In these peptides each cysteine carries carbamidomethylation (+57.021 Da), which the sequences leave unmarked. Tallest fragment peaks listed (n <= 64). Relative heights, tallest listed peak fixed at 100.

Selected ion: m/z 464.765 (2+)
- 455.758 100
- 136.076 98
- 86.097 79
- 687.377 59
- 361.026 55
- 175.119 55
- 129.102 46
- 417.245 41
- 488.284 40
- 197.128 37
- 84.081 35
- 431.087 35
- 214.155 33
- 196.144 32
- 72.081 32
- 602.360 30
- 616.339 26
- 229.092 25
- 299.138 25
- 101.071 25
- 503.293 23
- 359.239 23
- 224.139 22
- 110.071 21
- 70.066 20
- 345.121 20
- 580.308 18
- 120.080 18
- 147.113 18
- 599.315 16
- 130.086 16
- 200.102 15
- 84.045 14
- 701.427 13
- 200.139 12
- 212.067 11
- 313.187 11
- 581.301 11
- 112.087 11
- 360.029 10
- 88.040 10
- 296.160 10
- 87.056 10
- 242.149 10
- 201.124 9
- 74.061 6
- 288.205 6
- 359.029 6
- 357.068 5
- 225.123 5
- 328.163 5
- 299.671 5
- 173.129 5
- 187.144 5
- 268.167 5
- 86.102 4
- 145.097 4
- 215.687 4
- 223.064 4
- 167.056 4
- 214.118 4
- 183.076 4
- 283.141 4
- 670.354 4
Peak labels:
- 175.12: y1
- 288.21: y2
- 359.24: y3
- 488.28: y4
- 616.34: y5
- 687.38: y6
- 242.15: b2
- 313.19: b3
- 599.32: y5-NH3
- 299.67: y5-H2O++
- 670.35: y6-NH3
- 224.14: b2-H2O
- 225.12: b2-NH3
- 296.16: b3-NH3
- 101.07: a1
- 214.16: a2
- 455.76: precursor-H2O++
- 84.05: Imm-E-H2O
- 86.10: Imm-L/I
- 112.09: Imm-R-NH3
Interpretation: QLAQEALR
ID confidence: 99%
Mods: none; Calculated monoisotopic mass: 927.5138 Da; Explained intensity: 40%; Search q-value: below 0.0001; Observed mass: 927.515 Da; Order not shown by the fragments: Q1-L2
Probable co-eluting peptide: NNVVNTLR/2 at m/z 465.26, with b2 229.09, b3 328.16, y4 503.29, y5 602.36, y6 701.43

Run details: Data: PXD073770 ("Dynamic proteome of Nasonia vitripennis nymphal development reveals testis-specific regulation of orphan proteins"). Biological source: Nasonia vitripennis. Proteins were proteolysed with trypsin. Spectra from Q Exactive HF.